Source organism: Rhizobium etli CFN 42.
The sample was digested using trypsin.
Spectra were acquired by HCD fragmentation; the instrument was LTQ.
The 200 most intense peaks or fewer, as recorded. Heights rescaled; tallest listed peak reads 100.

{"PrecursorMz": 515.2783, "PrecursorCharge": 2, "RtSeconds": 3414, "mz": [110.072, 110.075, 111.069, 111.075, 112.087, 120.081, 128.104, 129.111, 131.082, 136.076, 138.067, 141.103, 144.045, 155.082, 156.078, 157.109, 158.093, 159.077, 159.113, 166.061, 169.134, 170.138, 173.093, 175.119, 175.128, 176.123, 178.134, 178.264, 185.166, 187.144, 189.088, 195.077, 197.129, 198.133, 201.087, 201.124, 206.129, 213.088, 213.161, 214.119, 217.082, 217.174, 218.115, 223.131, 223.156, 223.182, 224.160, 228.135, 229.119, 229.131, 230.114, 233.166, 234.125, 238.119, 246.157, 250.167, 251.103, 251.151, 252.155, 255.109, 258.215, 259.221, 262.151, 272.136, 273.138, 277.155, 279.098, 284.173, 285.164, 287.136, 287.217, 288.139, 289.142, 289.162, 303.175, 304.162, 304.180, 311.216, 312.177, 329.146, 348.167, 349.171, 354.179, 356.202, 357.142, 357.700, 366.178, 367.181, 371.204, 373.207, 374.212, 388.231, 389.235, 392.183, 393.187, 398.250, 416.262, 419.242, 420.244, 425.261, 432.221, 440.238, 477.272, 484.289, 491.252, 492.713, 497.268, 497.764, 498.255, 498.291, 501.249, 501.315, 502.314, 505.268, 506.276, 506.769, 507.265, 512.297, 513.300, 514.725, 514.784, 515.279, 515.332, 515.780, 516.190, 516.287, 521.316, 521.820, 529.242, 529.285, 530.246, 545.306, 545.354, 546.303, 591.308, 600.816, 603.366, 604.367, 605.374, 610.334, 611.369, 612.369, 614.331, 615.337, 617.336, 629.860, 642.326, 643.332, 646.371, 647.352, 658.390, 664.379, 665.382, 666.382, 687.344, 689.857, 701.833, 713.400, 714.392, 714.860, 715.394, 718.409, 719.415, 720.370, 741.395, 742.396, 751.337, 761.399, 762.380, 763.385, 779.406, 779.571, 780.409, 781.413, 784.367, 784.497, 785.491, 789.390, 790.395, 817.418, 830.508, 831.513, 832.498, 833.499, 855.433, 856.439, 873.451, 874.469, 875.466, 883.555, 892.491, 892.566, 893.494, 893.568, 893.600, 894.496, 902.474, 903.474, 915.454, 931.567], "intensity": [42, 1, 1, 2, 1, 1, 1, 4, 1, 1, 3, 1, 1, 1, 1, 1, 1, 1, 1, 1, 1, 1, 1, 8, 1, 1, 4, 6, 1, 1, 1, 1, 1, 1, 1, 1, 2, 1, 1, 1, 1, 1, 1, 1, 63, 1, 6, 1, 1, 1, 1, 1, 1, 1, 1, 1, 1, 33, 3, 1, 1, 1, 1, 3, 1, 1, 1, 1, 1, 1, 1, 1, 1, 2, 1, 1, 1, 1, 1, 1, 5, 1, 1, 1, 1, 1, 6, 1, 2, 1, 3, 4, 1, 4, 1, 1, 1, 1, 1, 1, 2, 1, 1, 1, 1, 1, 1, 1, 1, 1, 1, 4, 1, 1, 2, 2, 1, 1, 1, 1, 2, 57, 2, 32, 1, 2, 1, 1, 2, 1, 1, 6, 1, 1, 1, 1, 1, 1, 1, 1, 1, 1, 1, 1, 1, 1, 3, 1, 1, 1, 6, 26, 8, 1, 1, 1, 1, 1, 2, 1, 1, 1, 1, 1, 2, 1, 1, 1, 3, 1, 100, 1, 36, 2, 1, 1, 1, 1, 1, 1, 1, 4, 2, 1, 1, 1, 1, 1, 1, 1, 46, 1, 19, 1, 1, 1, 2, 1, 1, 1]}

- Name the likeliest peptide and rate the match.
  HIDYLVNR
Confidence: firm
Lower-ranked matches: none found

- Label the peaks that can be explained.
  * 110.07 = immonium H
* 111.08 = immonium H iso1
* 112.09 = immonium R-NH3
* 136.08 = immonium Y
* 157.11 = y1-H2O
* 158.09 = y1-NH3
* 175.12 = y1
* 176.12 = y1 iso1
* 185.17 = internal LV-CO
* 201.12 = internal ID-CO
* 213.16 = internal LV
* 214.12 = internal VN
* 223.16 = a2
* 224.16 = a2 iso1
* 229.12 = internal ID
* 251.10 = internal DY-CO
* 251.15 = b2
* 252.16 = b2 iso1
* 272.14 = y2-NH3
* 273.14 = y2-NH3 iso1
* 277.16 = internal YL
* 279.10 = internal DY
* 289.16 = y2
* 348.17 = b3-H2O
* 349.17 = b3-H2O iso1
* 366.18 = b3
* 367.18 = b3 iso1
* 371.20 = b6++
* 388.23 = y3
* 389.24 = y3 iso1
* 392.18 = internal IDY
* 393.19 = internal IDY iso1
* 484.29 = y4-NH3
* 491.25 = internal DYLV
* 501.25 = a4
* 501.32 = y4
* 502.31 = y4 iso1
* 505.27 = internal IDYL
* 506.28 = p-H2O++
* 506.77 = p-NH3++
* 515.28 = p++
* 515.78 = p++ iso1
* 516.29 = p++ iso2
* 529.24 = b4
* 530.25 = b4 iso1
* 614.33 = a5
* 615.34 = a5 iso1
* 642.33 = b5
* 643.33 = b5 iso1
* 647.35 = y5-NH3
* 664.38 = y5
* 665.38 = y5 iso1
* 666.38 = y5 iso2
* 713.40 = a6
* 741.40 = b6
* 742.40 = b6 iso1
* 761.40 = y6-H2O
* 762.38 = y6-NH3
* 763.39 = y6-NH3 iso1
* 779.41 = y6
* 780.41 = y6 iso1
* 781.41 = y6 iso2
* 855.43 = b7
* 856.44 = b7 iso1
* 875.47 = y7-NH3
* 892.49 = y7
* 893.49 = y7 iso1
* 894.50 = y7 iso2